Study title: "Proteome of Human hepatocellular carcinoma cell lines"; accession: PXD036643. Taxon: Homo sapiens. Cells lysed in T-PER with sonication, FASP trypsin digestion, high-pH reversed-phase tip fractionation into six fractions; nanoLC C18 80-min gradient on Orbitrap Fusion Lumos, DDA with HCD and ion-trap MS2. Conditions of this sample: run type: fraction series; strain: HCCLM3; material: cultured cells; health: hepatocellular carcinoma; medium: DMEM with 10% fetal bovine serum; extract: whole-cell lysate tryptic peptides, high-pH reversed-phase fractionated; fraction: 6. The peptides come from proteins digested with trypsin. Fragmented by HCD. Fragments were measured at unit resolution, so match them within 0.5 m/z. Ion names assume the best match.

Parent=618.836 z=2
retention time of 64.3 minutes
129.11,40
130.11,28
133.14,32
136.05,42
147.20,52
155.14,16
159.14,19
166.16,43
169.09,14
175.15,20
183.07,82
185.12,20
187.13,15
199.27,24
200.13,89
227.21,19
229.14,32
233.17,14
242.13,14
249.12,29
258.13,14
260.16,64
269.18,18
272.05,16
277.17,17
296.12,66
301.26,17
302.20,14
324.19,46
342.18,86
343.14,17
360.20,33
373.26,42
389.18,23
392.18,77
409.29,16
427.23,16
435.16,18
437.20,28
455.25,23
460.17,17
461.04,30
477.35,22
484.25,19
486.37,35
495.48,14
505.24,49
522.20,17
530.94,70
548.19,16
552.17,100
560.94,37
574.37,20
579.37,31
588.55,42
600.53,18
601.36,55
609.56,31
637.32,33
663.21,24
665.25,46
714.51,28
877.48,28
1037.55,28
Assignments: 129.11 = y(1)-H2O+; 136.05 = Y immonium; 147.20 = y(1)+; 183.07 = b(2)-NH3+; 200.13 = b(2)+; 242.13 = y(2)-H2O+; 260.16 = y(2)+; 301.26 = y(5)++; 342.18 = b(3)-H2O+; 360.20 = b(3)+; 373.26 = y(3)+; 486.37 = y(4)+; 505.24 = b(4)-H2O+; 601.36 = y(5)+; 609.56 = precursor-H2O++; 714.51 = y(6)+; 877.48 = y(7)+; 1037.55 = y(8)+
Best hit: AQC[Carbamidomethyl]YIDLIIK
Confidence in the match: 0.99
Not ruled out: none close
Modified residues: carbamidomethylation on C3 | Chemical formula: C56H93N13O16S | Cleavages seen: 8 of 9 | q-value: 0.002 | Source protein: Coatomer subunit beta (COPB1, P53618) | Protein positions: 282-291 | Order taken from the database: A1-Q2